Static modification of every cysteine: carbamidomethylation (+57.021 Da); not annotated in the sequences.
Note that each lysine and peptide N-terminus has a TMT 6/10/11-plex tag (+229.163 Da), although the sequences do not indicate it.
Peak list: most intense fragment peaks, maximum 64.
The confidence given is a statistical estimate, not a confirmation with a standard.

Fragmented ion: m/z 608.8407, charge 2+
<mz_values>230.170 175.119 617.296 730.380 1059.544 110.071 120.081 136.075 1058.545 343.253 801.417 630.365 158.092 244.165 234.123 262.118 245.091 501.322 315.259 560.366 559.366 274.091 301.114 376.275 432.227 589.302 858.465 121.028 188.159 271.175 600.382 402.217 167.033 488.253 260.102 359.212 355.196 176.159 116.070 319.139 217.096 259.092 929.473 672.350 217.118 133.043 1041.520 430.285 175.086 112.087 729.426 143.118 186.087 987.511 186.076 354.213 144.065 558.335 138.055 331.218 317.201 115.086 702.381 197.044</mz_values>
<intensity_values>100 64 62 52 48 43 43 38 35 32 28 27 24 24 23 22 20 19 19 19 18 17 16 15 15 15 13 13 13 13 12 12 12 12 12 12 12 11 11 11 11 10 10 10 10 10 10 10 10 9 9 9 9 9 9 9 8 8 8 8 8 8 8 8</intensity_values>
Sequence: EEEIAQLR, confident
Calculated monoisotopic mass: 1215.6662 Da
Intensity explained: 37%
Bonds covered: 7 of 7
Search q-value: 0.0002
Source protein: Golgin subfamily A member 4 (GOLGA4, Q13439)
Protein positions: 381-388
Observed mass: 1215.667 Da
Fragment ions:
mz,ion
112.087,immonium R-NH3
158.092,y1-NH3
175.119,y1
230.170,intact tag
271.175,y2-NH3
331.218,a1
359.212,b1
488.253,b2
589.302,a3
600.382,y5
617.296,b3
702.381,a4
729.426,y6
730.380,b4
801.417,b5
858.465,y7
929.473,b6

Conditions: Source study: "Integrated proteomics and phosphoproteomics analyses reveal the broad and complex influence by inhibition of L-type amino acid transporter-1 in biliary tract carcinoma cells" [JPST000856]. The sample material stems from Homo sapiens. Conditions of this sample: strain: KKU-100; material: biliary tract cancer cells; extract: whole proteome. Digestion protease: trypsin. These spectra were measured on Q Exactive.